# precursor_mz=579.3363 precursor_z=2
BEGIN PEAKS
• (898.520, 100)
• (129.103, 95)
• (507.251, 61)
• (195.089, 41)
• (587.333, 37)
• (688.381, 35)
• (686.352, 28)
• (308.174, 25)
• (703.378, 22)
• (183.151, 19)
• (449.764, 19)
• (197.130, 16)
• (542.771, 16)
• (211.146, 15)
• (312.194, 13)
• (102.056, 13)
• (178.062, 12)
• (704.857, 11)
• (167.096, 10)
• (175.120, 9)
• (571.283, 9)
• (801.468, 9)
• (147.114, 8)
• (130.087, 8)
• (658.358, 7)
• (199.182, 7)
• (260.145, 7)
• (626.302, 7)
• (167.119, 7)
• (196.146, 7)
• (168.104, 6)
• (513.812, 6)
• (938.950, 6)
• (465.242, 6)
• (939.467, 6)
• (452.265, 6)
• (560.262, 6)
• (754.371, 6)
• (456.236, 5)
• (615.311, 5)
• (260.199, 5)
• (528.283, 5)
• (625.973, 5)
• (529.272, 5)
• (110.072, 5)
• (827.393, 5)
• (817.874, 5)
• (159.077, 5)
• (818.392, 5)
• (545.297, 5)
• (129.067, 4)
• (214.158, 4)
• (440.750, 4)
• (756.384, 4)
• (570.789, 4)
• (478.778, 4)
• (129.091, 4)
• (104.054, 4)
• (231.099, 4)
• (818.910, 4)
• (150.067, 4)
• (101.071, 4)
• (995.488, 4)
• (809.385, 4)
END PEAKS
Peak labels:
y1+ +R	175.120
y5+	587.333
y6+ +T	688.381
y7+ +I	801.468
y8+ +P	898.520
y8++	449.764
y9++ +K	513.812
b2+ +MK	260.145
PIT internal	312.194
Imm-M	104.054
ID: MKPITPAPFR
Confidence: 0.90
Not ruled out: none found
PTMs: none; Chemical formula: C54H88N14O12S; Calculated mass: 1156.6427 Da; Error: +13.3 ppm; Bond coverage: 6 of 9; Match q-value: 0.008; Order not shown by the fragments: P6-F9

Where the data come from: The sample: material: cells; genotype: wild type; treatment: electron donor: ethanol; dose: 20 mM; medium: sulfate basal medium with cobalt and vitamin B12; time: mid-exponential phase. Digestion: trypsin. Data were collected with HCD fragmentation on Orbitrap Exploris 480.